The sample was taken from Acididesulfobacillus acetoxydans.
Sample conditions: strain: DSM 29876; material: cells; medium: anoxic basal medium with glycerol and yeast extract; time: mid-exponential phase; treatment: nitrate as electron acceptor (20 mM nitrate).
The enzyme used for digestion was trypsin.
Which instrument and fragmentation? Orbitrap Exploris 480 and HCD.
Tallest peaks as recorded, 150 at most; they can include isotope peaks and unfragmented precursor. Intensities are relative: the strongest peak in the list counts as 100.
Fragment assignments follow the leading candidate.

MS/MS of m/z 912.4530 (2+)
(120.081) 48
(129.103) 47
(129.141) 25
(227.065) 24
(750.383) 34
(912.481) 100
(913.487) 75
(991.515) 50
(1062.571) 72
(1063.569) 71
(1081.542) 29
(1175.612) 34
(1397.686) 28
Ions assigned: 750.383 [y6] | 991.515 [y8 +QL] | 1062.571 [y9 +A] | 120.081 [imm F] | 1063.569 [y9 13C]
Proposed peptide: AEGFEDIAQLFEEVAR, 60%
Measured neutral mass: 1822.891 Da